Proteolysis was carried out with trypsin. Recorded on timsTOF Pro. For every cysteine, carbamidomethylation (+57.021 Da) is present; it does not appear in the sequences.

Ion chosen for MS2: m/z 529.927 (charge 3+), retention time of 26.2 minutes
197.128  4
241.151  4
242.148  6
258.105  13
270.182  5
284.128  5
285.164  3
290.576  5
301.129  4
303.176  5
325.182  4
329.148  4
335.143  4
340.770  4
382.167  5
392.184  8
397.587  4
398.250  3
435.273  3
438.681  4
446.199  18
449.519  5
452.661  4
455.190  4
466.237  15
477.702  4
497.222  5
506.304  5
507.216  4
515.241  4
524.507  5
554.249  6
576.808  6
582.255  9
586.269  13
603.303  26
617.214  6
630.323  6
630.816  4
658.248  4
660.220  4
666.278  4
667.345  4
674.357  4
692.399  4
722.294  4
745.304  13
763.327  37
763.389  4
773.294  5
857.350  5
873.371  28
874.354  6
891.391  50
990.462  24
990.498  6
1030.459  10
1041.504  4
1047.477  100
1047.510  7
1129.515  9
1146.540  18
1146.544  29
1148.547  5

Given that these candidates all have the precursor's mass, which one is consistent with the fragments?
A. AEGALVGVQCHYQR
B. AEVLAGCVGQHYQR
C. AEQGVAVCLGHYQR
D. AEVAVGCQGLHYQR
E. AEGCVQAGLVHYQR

A; AEGALVGVQCHYQR.

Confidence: secure
Assigned peaks: y2 +QR (303.176), y3 +Y (466.237), y4 +H (603.303), y5 +C (763.327), y5(2+) (382.167), y6 +Q (891.391), y6(2+) (446.199), y7 +V (990.462), y8 +G (1047.477), y9 +V (1146.544), y10(2+) +L (630.323), b3 +AEG (258.105), b4 +A (329.148), y2-18 (285.164), y4-17 (586.269), y6-17 (874.354), y8-17 (1030.459), y9-17 (1129.515), internal GAL (242.148), internal LVG (270.182), internal HY (301.129)